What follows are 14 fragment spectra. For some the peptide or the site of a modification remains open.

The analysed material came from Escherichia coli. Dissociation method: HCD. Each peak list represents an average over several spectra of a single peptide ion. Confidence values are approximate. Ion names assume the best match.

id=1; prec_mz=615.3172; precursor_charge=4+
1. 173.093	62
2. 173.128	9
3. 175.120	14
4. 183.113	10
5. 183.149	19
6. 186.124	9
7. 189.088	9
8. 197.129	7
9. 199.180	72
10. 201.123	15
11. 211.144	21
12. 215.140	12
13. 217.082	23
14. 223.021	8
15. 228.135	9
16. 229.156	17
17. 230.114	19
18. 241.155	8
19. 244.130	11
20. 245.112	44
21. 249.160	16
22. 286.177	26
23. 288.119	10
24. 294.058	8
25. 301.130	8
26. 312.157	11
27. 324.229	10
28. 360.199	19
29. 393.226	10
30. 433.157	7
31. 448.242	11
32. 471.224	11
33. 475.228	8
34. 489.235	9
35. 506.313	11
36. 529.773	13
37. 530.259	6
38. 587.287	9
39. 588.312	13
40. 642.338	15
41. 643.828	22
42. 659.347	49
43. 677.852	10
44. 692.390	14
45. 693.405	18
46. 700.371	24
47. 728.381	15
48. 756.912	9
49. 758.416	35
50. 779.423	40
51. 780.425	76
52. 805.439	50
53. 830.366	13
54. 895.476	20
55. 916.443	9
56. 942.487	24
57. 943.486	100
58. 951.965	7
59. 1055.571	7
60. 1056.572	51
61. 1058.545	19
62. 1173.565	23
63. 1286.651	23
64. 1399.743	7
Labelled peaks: [(175.120, "y1"), (360.199, "y3"), (475.228, "y4"), (588.312, "y5"), (659.347, "y6"), (758.416, "y7"), (895.476, "y8"), (448.242, "y8++"), (1058.545, "y9"), (529.773, "y9++"), (1173.565, "y10"), (587.287, "y10++"), (1286.651, "y11"), (643.828, "y11++"), (1399.743, "y12"), (700.371, "y12++"), (756.912, "y13++"), (805.439, "y14++"), (916.443, "y15++"), (951.965, "y16++"), (199.180, "a2"), (173.128, "LS-CO internal"), (183.113, "LS-H2O internal"), (183.149, "PL-CO internal"), (189.088, "SE-CO internal"), (201.123, "LS internal"), (211.144, "PL internal"), (217.082, "SE internal"), (288.119, "SEA internal"), (294.058, "AC(+119.00) internal"), (301.130, "YH internal"), (324.229, "PLI internal"), (433.157, "C(+119.00)PL internal")]
Candidates, best first:
- LLLSEAC(+119.00)PLILDYHVALDNAR [99%]
Mods: cysteinylation on C7 | Cleavages seen: 15 of 20 | Order not shown by the fragments: L1-E5, N19-A20

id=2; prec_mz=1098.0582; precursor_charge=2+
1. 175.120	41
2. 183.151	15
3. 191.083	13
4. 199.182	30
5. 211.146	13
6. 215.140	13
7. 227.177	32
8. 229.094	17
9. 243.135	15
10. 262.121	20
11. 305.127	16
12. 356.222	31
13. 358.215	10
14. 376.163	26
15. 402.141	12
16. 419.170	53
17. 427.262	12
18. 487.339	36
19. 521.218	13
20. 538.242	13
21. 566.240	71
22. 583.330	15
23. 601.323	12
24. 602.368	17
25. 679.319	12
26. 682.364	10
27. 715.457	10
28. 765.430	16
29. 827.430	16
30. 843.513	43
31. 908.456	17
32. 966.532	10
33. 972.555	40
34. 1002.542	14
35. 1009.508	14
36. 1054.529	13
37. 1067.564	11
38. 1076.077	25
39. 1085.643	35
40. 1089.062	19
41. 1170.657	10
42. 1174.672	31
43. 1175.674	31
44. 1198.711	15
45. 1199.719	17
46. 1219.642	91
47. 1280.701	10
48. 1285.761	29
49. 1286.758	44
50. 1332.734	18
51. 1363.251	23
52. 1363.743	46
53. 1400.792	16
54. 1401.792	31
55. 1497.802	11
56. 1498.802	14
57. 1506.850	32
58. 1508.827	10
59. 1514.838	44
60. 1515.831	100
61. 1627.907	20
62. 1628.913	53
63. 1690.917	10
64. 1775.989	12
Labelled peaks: [(175.120, "y1"), (487.339, "y4"), (602.368, "y5"), (715.457, "y6"), (843.513, "y8"), (972.555, "y9"), (1085.643, "y10"), (1285.761, "y12"), (1400.792, "y13"), (1514.838, "y14"), (1627.907, "y15"), (262.121, "b2"), (376.163, "b3"), (1497.802, "y14-NH3"), (1089.062, "precursor-H2O++"), (356.222, "LLE internal"), (1286.758, "y12 M+1"), (1498.802, "y14-NH3 M+1")]
Candidates, best first:
- FNNF(+44.99)INDSLLEGAIDALKR [99%]
Mods: nitration on F4 | Cleavages seen: 13 of 18 | Order not shown by the fragments: F1-N2, S8-L9, G12-A13, A16-K18

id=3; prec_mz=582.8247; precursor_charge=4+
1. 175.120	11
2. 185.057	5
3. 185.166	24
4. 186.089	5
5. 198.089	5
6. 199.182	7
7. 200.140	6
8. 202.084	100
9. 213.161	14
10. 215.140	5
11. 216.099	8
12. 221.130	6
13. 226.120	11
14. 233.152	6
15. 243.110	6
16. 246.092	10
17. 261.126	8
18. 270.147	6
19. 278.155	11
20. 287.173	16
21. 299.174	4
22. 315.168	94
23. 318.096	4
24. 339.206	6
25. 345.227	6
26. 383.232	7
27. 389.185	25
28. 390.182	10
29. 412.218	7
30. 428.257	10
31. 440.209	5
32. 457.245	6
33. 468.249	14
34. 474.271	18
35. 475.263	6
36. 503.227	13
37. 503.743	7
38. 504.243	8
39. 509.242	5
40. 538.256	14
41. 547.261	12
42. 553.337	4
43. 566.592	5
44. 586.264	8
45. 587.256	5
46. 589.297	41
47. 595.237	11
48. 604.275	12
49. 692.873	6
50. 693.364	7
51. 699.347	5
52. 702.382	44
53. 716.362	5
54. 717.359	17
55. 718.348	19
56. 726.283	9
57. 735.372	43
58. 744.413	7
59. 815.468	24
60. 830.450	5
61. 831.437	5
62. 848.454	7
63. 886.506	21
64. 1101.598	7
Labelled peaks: [(175.120, "y1"), (345.227, "y3"), (474.271, "y4"), (589.297, "y5"), (702.382, "y6"), (815.468, "y7"), (886.506, "y8"), (1101.598, "y10"), (457.245, "y4-NH3")]
Candidates, best first:
- ETVQKIVTGVTASQALLDEAVR [90%]
Mods: none | Cleavages seen: 8 of 21 | Order not shown by the fragments: E1-A12, S13-Q14, A20-V21

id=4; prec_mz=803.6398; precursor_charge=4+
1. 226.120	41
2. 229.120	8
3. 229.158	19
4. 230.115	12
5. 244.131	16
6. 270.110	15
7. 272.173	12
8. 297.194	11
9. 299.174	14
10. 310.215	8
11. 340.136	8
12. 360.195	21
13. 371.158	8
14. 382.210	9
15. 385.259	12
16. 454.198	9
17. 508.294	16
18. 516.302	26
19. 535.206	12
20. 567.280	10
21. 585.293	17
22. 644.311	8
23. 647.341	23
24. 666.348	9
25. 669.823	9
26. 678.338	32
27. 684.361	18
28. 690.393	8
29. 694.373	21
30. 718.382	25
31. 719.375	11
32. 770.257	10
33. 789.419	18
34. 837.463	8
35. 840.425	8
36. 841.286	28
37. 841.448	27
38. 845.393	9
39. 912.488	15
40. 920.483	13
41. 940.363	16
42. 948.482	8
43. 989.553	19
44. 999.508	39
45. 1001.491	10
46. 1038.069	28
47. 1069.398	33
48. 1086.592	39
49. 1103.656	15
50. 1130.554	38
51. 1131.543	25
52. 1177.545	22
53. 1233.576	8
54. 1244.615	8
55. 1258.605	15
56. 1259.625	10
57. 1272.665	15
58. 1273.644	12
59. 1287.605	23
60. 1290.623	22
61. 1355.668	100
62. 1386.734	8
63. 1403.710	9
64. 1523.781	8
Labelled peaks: [(508.294, "y4"), (694.373, "y5"), (841.448, "y6"), (912.488, "y7"), (999.508, "y8"), (1130.554, "y9"), (1258.605, "y10"), (1355.668, "y11"), (678.338, "y11++"), (840.425, "y14++"), (789.419, "y20+++"), (1259.625, "b23++"), (669.823, "y11-NH3++"), (1177.545, "b22-NH3++"), (226.120, "AAT-H2O internal"), (244.131, "AAT internal"), (1131.543, "y9 M+1")]
Candidates, best first:
- (+42.01)-IAATM(+15.99)DNAQKGEIMPNIPQMSAFWYAVR [50%]
- IAATM(+15.99)DNAQK(+42.01)GEIMPNIPQMSAFWYAVR [20%]
- IAATMDNAQK(+42.01)GEIM(+15.99)PNIPQMSAFWYAVR [20%]
The site of the modification is ambiguous.

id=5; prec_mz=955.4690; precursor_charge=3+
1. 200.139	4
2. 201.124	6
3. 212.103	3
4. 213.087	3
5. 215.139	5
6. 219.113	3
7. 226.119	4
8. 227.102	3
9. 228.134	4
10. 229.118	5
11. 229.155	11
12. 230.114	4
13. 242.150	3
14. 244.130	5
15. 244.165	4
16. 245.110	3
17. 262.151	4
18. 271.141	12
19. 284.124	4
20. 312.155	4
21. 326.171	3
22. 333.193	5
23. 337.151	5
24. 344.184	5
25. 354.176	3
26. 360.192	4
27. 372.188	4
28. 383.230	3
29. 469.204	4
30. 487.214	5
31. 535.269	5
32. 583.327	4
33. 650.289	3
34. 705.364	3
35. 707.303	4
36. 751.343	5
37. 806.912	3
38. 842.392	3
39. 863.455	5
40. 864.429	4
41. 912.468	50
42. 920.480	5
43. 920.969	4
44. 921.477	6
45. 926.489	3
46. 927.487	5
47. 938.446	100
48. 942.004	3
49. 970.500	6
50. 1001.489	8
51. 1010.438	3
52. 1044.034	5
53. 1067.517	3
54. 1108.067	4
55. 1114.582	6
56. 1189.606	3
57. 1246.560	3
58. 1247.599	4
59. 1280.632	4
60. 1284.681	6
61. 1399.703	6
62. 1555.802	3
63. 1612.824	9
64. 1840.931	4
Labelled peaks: [(333.193, "y2"), (535.269, "y4"), (751.343, "y6"), (864.429, "y7"), (1001.489, "y8"), (1114.582, "y9"), (1284.681, "y11"), (1399.703, "y12"), (1555.802, "y14"), (1612.824, "y15"), (806.912, "y15++"), (863.455, "y16++"), (1840.931, "y17"), (920.969, "y17++"), (970.500, "y18++"), (1044.034, "y19++"), (1189.606, "y22++"), (271.141, "b2"), (372.188, "b3"), (487.214, "b4"), (650.289, "b5"), (707.303, "b6"), (1108.067, "b21++"), (912.468, "y17-NH3++"), (354.176, "b3-H2O"), (469.204, "b4-H2O"), (201.124, "DL-CO internal"), (215.139, "LT internal"), (219.113, "AF internal"), (228.134, "LGG internal"), (229.118, "DL internal"), (921.477, "y17++ M+1")]
Candidates, best first:
- (+43.01)-NLTDYGAFVDLGGVDGLLHITDMAWK [99%]
Mods: carbamylation on the N-terminus | Cleavages seen: 20 of 25 | Order not shown by the fragments: N1-L2, G13-V14, G16-L17, M23-A24, W25-K26

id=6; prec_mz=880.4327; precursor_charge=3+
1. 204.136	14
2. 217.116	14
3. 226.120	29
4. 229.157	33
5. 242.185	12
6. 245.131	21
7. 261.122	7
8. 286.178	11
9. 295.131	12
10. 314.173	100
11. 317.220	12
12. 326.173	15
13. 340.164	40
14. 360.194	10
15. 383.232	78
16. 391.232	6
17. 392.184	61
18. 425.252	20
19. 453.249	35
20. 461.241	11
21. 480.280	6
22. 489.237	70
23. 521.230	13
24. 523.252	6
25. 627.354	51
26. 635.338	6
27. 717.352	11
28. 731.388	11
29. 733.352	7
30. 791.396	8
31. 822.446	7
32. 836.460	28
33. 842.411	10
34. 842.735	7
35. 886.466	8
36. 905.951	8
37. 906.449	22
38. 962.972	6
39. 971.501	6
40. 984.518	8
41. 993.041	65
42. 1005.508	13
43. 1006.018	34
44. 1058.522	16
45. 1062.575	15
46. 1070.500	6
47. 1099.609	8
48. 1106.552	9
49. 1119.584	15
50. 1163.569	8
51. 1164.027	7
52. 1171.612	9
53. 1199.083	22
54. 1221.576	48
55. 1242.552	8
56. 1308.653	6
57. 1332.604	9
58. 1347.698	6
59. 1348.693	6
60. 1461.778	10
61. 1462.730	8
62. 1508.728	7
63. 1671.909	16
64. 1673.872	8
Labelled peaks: [(204.136, "y2"), (317.220, "y3"), (480.280, "y4"), (627.354, "y5"), (314.173, "y5++"), (842.411, "y7"), (971.501, "y8"), (1058.522, "y9"), (1171.612, "y10"), (1308.653, "y11"), (1508.728, "y13"), (962.972, "y17++"), (1106.552, "y20++"), (1164.027, "y21++"), (842.735, "y23+++"), (242.185, "b2"), (791.396, "b15++"), (521.230, "y9-NH3++")]
Candidates, best first:
- LKADATDN(+0.98)TSLAEHLSETNFYLGK [99%]
Mods: deamidation on N8 | Cleavages seen: 15 of 23 | Order not shown by the fragments: A5-D7, N8-L11, A12-E13, T18-N19, G23-K24

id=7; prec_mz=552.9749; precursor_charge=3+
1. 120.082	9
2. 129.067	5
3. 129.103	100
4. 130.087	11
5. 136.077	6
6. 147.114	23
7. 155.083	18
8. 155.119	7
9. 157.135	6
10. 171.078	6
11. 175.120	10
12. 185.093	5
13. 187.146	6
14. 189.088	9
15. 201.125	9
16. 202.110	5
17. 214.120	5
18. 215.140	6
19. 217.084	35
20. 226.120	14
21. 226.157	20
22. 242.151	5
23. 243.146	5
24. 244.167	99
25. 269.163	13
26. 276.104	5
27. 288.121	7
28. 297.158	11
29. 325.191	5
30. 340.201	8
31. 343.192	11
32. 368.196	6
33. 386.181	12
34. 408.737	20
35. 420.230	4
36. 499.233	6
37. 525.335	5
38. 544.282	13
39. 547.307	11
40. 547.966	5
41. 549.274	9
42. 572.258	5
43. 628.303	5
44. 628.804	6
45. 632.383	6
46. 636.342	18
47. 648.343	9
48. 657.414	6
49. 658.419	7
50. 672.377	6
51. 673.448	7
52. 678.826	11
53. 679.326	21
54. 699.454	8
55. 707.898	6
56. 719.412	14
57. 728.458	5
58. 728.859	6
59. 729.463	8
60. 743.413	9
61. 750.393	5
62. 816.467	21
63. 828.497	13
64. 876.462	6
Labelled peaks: [(147.114, "y1"), (244.167, "y2"), (699.454, "y6"), (828.497, "y7"), (672.377, "y12++"), (707.898, "y13++"), (743.413, "y14++"), (243.146, "b2"), (129.103, "y1-H2O"), (130.087, "y1-NH3"), (226.157, "y2-H2O"), (226.120, "b2-NH3"), (297.158, "b3-NH3"), (368.196, "b4-NH3"), (499.233, "b5-NH3"), (547.307, "precursor-NH3+++"), (214.120, "AAA internal")]
Candidates, best first:
- (+43.01)-KAAAMANKELQTIPK [95%]
Mods: carbamylation on the N-terminus | Cleavages seen: 7 of 14 | Order not shown by the fragments: A4-K8, L10-I13

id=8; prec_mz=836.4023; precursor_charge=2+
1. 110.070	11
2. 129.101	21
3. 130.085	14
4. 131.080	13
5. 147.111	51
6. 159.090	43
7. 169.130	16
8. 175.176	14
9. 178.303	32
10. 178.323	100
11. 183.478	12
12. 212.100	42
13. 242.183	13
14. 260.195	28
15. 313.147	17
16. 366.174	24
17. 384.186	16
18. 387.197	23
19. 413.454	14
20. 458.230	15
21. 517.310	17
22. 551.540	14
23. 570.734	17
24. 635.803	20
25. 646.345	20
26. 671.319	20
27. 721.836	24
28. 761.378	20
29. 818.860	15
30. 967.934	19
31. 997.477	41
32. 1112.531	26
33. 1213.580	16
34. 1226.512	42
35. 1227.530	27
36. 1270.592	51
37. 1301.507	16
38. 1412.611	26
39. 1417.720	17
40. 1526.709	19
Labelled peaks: [(147.111, "y1"), (260.195, "y2"), (517.310, "y4"), (646.345, "y5"), (761.378, "y6"), (1112.531, "y9"), (1213.580, "y10"), (1270.592, "y11"), (635.803, "y11++"), (671.319, "y12++"), (721.836, "y13++"), (1226.512, "b13"), (1412.611, "b14"), (129.101, "y1-H2O"), (130.085, "y1-NH3"), (242.183, "y2-H2O"), (212.100, "b3-H2O"), (313.147, "b4-H2O"), (384.186, "b5-H2O"), (131.080, "a2"), (110.070, "Imm-H"), (159.090, "Imm-W"), (1227.530, "b13 M+1")]
Candidates, best first:
- GTATAGTDHVDEAWLK [99%]
Mods: none | Cleavages seen: 11 of 15 | Order not shown by the fragments: G1-A3, D8-V10

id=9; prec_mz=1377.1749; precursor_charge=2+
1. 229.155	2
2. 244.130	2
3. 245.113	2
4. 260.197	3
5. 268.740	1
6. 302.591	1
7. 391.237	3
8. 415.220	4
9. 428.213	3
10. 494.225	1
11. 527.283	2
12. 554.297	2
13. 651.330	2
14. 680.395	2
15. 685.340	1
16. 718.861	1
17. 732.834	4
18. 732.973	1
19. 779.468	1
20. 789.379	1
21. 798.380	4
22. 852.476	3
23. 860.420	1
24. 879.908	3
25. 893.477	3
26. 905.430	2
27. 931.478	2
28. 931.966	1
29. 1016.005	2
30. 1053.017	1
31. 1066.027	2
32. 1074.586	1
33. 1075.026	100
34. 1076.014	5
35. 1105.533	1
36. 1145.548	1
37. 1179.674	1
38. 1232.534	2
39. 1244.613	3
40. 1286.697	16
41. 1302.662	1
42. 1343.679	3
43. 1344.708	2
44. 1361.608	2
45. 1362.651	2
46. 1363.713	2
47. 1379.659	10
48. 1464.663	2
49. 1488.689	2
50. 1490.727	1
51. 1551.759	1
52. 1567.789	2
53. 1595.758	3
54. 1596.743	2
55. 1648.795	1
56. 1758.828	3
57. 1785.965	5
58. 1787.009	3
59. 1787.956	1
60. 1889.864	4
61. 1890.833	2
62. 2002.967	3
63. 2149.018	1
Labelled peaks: [(260.197, "y2"), (391.237, "y3"), (554.297, "y4"), (685.340, "y5"), (905.430, "y7"), (1105.533, "y9"), (651.330, "y11++"), (931.478, "y15++"), (2149.018, "y18"), (1075.026, "y18++"), (1648.795, "b14"), (1016.005, "y17-NH3++"), (1066.027, "y18-H2O++"), (931.966, "y15++ M+1")]
Candidates, best first:
- LYDGRTGEQFERPVTVGYMYMLK [90%]
Mods: none | Cleavages seen: 9 of 22 | Order not shown by the fragments: L1-R5, T6-E8, Q9-R12, P13-V14, T15-V16, G17-Y18, L22-K23

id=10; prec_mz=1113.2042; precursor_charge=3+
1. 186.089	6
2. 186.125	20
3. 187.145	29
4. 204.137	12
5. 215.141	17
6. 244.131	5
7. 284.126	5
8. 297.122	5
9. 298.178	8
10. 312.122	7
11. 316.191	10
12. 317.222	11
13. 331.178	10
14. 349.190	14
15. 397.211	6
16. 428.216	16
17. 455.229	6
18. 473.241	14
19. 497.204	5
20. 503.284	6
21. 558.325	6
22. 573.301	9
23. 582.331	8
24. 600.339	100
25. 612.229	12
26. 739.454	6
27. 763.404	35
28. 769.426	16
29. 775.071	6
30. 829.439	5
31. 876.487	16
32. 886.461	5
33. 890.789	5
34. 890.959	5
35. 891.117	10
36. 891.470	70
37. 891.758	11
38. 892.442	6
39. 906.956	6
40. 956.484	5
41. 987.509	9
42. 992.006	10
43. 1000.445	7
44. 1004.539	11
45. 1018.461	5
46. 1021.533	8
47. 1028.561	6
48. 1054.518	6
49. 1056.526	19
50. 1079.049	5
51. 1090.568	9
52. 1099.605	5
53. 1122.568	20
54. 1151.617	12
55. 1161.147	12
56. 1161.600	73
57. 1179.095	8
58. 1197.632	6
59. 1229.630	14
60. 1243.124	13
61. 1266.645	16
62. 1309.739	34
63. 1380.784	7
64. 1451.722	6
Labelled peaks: [(204.137, "y2"), (317.222, "y3"), (503.284, "y5"), (600.339, "y6"), (763.404, "y7"), (876.487, "y8"), (1004.539, "y9"), (1151.617, "y10"), (1266.645, "y11"), (1451.722, "y13"), (186.125, "y2-H2O"), (582.331, "y6-H2O"), (987.509, "y9-NH3"), (284.126, "PGE internal"), (397.211, "PGEL internal")]
Candidates, best first:
- M(+15.99)SRTIFC(+57.02)TFLQREAEGQDFQLYPGELGK [90%]
Mods: oxidation on M1 and carbamidomethylation on C7 | Cleavages seen: 10 of 27 | Order not shown by the fragments: M1-E15, G16-Q17, G24-E25, G27-K28

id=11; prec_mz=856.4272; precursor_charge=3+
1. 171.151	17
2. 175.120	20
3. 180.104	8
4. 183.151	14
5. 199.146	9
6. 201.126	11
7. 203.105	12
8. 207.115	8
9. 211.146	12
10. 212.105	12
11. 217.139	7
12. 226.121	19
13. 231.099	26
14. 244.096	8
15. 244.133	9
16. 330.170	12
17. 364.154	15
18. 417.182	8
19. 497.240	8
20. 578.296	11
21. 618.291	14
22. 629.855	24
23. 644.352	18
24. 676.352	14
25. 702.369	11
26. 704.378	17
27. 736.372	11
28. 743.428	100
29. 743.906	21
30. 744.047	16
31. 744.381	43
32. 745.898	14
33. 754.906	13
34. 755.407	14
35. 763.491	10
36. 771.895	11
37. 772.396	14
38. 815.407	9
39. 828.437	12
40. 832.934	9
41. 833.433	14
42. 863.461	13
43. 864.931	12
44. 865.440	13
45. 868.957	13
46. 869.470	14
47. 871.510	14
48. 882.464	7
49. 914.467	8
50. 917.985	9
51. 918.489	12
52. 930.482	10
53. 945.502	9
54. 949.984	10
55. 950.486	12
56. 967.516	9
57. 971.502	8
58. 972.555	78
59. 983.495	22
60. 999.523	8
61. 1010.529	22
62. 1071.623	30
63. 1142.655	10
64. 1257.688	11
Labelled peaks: [(175.120, "y1"), (871.510, "y7"), (972.555, "y8"), (1071.623, "y9"), (1142.655, "y10"), (1257.688, "y11"), (743.906, "y14++")]
Candidates, best first:
- M(+15.99)KGENWYRGTADAVTQNLDIIR [80%]
- MKGENW(+15.99)YRGTADAVTQNLDIIR [10%]
The site of the modification is ambiguous.

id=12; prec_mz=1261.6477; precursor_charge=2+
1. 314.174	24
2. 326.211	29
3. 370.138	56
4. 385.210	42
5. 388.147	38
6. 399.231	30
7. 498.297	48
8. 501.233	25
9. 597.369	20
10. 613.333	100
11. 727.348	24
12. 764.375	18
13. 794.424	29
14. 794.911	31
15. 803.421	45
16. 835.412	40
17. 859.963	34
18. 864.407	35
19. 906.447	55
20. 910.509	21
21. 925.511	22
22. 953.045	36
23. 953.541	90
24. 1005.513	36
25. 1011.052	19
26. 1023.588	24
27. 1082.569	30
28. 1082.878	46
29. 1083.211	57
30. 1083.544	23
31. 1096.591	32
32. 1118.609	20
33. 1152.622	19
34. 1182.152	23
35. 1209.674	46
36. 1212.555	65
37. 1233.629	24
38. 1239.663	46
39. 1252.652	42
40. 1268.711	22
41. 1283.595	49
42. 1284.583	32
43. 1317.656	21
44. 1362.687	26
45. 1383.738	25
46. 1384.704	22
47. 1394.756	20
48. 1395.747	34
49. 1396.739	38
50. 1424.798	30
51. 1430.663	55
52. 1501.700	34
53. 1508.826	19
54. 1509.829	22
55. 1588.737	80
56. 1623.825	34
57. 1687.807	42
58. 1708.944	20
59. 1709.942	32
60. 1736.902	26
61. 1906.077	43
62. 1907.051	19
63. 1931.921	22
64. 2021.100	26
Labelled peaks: [(1082.569, "b11"), (1736.902, "y16-NH3"), (1252.652, "precursor-H2O++")]
Candidates, best first:
- DATGIDPVSLIAFDK(+45.99)VVMTADAVK [60%]
- M(+15.99)IMLFTNSHTIRDVILFPAMR [15%]
- something else [25%]
Different peptides fit this precursor.

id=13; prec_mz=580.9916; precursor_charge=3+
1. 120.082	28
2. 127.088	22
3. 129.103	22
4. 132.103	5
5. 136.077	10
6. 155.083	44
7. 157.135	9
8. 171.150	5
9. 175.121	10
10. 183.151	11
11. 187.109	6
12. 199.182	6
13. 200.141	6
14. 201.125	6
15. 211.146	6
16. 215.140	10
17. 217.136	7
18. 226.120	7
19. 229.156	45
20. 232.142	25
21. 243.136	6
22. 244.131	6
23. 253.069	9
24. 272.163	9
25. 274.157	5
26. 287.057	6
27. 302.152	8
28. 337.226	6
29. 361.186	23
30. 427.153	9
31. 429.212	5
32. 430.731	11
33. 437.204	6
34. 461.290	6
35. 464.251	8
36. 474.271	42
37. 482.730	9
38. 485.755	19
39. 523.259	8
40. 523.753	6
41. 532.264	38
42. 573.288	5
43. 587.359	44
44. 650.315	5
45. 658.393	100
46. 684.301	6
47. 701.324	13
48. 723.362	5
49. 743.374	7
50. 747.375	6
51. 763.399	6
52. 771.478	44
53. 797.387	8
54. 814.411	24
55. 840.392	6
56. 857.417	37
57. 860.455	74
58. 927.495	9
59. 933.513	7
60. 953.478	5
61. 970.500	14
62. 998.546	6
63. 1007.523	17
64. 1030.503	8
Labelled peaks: [(175.121, "y1"), (232.142, "y2"), (361.186, "y3"), (474.271, "y4"), (587.359, "y5"), (658.393, "y6"), (771.478, "y7"), (743.374, "b7"), (857.417, "b8"), (429.212, "b8++"), (970.500, "b9"), (485.755, "b9++"), (840.392, "b8-NH3"), (953.478, "b9-NH3"), (215.140, "LE-CO internal"), (243.136, "LE internal")]
Candidates, best first:
- LKGNT(+43.01)GENLLALLEGR [99%]
Mods: carbamylation on T5 | Cleavages seen: 9 of 15 | Order not shown by the fragments: L1-E7

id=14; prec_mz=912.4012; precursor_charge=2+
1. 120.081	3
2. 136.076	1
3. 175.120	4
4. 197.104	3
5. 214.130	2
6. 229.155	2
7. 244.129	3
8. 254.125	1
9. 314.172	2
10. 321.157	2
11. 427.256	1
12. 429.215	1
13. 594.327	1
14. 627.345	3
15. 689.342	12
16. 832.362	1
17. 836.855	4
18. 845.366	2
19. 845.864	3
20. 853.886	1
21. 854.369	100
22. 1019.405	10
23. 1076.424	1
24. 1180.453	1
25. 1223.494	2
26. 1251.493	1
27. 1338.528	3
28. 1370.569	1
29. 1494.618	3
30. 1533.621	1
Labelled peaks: [(175.120, "y1"), (689.342, "y5"), (214.130, "b2"), (321.157, "y2-NH3"), (197.104, "b2-NH3"), (254.125, "b3-NH3"), (120.081, "Imm-F"), (136.076, "Imm-Y")]
Candidates, best first:
- GRGVSAC(+57.02)ATC(+57.02)DGFFYR [60%]
- something else [40%]